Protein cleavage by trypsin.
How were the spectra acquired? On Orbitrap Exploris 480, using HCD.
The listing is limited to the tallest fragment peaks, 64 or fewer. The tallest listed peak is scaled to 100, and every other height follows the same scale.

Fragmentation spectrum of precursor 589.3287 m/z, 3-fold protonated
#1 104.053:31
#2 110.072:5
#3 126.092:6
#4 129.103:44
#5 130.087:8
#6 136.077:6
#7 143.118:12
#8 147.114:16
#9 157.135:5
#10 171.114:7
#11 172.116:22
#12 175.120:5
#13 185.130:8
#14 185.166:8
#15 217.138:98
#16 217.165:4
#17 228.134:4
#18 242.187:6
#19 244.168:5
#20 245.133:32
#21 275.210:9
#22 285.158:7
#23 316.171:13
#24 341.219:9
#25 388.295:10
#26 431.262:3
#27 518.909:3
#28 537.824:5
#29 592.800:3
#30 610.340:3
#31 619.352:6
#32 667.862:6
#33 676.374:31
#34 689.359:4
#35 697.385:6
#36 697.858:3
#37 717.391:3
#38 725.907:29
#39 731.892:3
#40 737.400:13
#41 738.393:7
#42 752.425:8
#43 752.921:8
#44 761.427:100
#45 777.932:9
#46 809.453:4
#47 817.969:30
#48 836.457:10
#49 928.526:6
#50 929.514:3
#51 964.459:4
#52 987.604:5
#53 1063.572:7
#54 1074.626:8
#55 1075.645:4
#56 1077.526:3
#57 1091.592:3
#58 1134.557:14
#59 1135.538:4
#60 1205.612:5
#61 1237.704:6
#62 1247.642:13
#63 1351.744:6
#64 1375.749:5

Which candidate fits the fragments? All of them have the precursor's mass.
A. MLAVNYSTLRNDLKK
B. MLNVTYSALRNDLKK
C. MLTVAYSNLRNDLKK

A, which is MLAVNYSTLRNDLKK.

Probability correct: 0.99
Peak annotations: y1 = 147.11, y2 = 275.21, y3 = 388.30, y8 = 987.60, y9 = 1074.63, y9(2+) = 537.82, y10 = 1237.70, y10(2+) = 619.35, y11 = 1351.74, y11(2+) = 676.37, y12(2+) = 725.91, y13(2+) = 761.43, y14(2+) = 817.97, b2 = 245.13, b3 = 316.17, y1-H2O = 129.10, y1-NH3 = 130.09, y11-NH3(2+) = 667.86, y12-NH3(2+) = 717.39, y13-H2O(2+) = 752.43, y13-NH3(2+) = 752.92, y14-NH3(2+) = 809.45, a2 = 217.14, int. AV-CO = 143.12, int. LA-CO = 157.14, int. AV = 171.11, int. LA = 185.13, int. LK = 242.19, int. AVN = 285.16, immonium M = 104.05, immonium Y = 136.08